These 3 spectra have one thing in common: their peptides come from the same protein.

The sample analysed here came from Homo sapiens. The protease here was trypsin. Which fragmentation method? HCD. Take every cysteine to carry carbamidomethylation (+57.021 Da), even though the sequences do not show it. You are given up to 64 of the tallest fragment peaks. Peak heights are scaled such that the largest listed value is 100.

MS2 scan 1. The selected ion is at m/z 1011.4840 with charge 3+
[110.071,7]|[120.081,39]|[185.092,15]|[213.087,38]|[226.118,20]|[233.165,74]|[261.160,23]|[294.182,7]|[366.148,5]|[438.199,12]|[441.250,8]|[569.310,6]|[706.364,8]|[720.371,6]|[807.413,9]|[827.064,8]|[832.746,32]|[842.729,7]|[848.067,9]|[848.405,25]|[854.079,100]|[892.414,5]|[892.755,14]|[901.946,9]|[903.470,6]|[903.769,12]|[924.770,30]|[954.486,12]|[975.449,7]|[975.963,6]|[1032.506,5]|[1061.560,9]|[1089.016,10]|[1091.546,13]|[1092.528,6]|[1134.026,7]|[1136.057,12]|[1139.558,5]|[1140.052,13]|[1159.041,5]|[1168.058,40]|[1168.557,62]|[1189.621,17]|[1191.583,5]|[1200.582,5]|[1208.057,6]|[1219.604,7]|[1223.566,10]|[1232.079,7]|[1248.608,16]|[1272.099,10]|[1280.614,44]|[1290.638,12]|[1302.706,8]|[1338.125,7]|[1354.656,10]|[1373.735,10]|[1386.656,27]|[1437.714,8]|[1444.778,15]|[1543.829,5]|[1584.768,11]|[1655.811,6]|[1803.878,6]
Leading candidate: FIPDPQGTNLM[Oxidation]FAFFAQHFTHQFFK
Reliability: 0.99
Annotated peaks:
mz,ion
294.182,y2 +FK
441.250,y3 +F
569.310,y4 +Q
706.364,y5 +H
807.413,y6 +T
954.486,y7 +F
1091.546,y8 +H
1219.604,y9 +Q
1290.638,y10 +A
1437.714,y11 +F
1584.768,y12 +F
1655.811,y13 +A
901.946,y14++ +F
975.449,y15++ +M[Oxidation]
1089.016,y17++ +NL
1139.558,y18++ +T
1168.058,y19++ +G
1232.079,y20++ +Q
1280.614,y21++ +P
1338.125,y22++ +D
1386.656,y23++ +P
924.770,y23+++
261.160,b2 +FI
1136.057,y19-CH4SO++
1159.041,y19-H2O++
1248.608,y21-CH4SO++
1272.099,y21-NH3++
1354.656,y23-CH4SO++
1223.566,b21-H2O++
233.165,a2
185.092,internal-PD-CO
213.087,internal-PD
226.118,internal-PQ
366.148,internal-M[Oxidation]FA
438.199,internal-PDPQ
110.071,Imm-H
120.081,Imm-F
1140.052,y18++ isotope
1168.557,y19++ isotope

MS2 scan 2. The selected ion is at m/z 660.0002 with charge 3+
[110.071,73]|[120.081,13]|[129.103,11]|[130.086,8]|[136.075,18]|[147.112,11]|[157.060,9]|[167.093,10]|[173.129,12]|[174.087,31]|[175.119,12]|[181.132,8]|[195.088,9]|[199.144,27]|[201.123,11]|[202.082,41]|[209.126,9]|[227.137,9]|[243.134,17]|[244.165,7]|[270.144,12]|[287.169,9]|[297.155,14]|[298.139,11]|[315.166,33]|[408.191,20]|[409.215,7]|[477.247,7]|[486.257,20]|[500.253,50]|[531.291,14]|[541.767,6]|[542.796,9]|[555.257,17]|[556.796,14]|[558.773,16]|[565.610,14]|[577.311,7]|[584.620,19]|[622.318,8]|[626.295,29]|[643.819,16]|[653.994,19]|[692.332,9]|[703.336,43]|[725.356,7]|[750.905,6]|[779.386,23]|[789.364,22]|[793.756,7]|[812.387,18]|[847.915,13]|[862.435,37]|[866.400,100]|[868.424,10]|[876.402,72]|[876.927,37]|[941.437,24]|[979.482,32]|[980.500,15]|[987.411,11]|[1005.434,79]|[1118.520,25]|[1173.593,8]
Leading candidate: [Acetyl]-ALGHGVDLGHIYGDNLER
Reliability: 0.99
Annotated peaks:
mz,ion
175.119,y1 +R
209.126,y3++ +LE
531.291,y4 +N
703.336,y6 +GD
866.400,y7 +Y
979.482,y8 +I
558.773,y9++ +H
643.819,y11++ +LG
779.386,y14++ +GVD
847.915,y15++ +H
565.610,y15+++
584.620,y16+++ +G
622.318,y17+++ +L
227.137,b2 +[Acetyl]-AL
577.311,b6
692.332,b7 +D
862.435,b9 +LG
500.253,b10++ +H
556.796,b11++ +I
199.144,a2
653.994,precursor-H2O+++
167.093,internal-GH-CO
195.088,internal-GH
243.134,internal-LE
110.071,Imm-H
136.075,Imm-Y

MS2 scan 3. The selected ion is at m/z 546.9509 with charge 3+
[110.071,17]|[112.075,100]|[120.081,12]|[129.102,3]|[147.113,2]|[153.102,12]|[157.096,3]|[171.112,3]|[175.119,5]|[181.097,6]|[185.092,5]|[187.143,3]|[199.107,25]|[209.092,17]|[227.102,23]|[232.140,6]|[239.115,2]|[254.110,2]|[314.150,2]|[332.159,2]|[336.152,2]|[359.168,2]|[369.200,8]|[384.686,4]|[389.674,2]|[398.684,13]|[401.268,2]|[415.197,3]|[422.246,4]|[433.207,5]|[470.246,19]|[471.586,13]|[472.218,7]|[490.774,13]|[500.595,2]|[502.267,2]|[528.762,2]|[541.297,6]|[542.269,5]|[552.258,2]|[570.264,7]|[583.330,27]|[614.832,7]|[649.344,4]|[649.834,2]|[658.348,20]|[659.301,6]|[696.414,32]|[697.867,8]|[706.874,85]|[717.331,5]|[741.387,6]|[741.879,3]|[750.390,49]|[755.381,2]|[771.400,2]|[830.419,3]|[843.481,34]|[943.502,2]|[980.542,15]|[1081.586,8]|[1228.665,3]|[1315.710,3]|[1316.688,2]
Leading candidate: [Acetyl]-PSPSFTHFLLTHGR
Reliability: 0.99
Annotated peaks:
mz,ion
175.119,y1 +R
232.140,y2 +G
369.200,y3 +H
470.246,y4 +T
583.330,y5 +L
696.414,y6 +L
843.481,y7 +F
422.246,y7++
980.542,y8 +H
490.774,y8++
1081.586,y9 +T
541.297,y9++
1228.665,y10 +F
614.832,y10++
658.348,y11++ +S
706.874,y12++ +P
471.586,y12+++
750.390,y13++ +S
500.595,y13+++
227.102,b2 +[Acetyl]-PS
659.301,b6
398.684,b7++ +H
472.218,b8++ +F
528.762,b9++ +L
649.344,y11-H2O++
649.834,y11-NH3++
697.867,y12-H2O++
741.387,y13-H2O++
741.879,y13-NH3++
209.092,b2-H2O
389.674,b7-H2O++
112.075,a1
199.107,a2
157.096,internal-SP-CO
185.092,internal-SP
239.115,internal-TH
314.150,internal-PSF-H2O
332.159,internal-PSF
433.207,internal-PSFT
570.264,internal-PSFTH
717.331,internal-PSFTHF
110.071,Imm-H
120.081,Imm-F

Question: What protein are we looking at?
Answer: Prostaglandin G/H synthase 1 (PTGS1, P23219).

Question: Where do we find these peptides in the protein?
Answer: PSPSFTHFLLTHGR (83-96), FIPDPQGTNLMFAFFAQHFTHQFFK (186-210), ALGHGVDLGHIYGDNLER (222-239).

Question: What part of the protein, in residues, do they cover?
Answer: Of the 599 residues in the protein, the peptides cover 57, or 10%.